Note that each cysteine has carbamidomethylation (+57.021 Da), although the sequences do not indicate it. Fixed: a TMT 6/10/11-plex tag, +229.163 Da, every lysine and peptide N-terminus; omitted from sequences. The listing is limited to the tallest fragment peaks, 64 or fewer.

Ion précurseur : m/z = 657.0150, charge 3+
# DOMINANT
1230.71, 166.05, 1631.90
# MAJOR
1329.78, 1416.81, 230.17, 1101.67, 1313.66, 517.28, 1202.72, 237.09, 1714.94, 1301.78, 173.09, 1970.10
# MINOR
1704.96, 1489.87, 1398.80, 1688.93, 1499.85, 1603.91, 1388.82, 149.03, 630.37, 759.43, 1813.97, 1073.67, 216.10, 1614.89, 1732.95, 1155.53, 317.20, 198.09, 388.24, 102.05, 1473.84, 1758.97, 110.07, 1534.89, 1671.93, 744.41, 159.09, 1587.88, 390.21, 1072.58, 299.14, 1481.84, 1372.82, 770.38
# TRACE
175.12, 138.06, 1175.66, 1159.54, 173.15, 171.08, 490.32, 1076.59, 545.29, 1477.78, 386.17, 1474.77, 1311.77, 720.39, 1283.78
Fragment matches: 166.05 [y(1)], 237.09 [y(2)], 317.20 [b(1)], 388.24 [b(2)], 517.28 [b(3)], 630.37 [b(4)], 744.41 [b(5)], 1101.67 [b(6)], 1230.71 [b(7)], 1329.78 [b(8)], 1416.81 [b(9)], 759.43 [b(10)^2], 1631.90 [b(11)], 1732.95 [b(12)], 173.09 [y(2)-CH4SO], 1311.77 [b(8)-H2O], 1398.80 [b(9)-H2O], 1499.85 [b(10)-H2O], 1714.94 [b(12)-H2O], 1073.67 [a(6)], 1202.72 [a(7)], 1301.78 [a(8)], 1388.82 [a(9)], 1603.91 [a(11)], 1704.96 [a(12)], 198.09 [int TN-H2O], 216.10 [int TN], 102.05 [E immonium], 230.17 [tag ion]
ID: SAELNKEVSTNTAM(+15.99)
ID confidence: firm
Molecular formula: C76[13C]8H143N19[15N]2O30S; Theoretical neutral mass: 1968.0240 Da; Error: -0.4 ppm; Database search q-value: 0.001; From protein: Keratin, type I cytoskeletal 13 (KRT13, P13646); Protein positions: 300-313; Taxon: Homo sapiens; Precursor neutral mass: 1968.023 Da; Peptide ends: one end was not made by the enzyme

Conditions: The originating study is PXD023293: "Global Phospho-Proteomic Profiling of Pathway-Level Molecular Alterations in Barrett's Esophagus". The specimen is from Homo sapiens. Sample conditions: material: esophageal biopsy; multiplexed: Barrett's esophagus, paired adjacent normal and non-Barrett's control biopsies. Protease: trypsin. Acquisition was done on Q Exactive HF-X. Charge deconvolution was applied to those fragments whose charge was readable.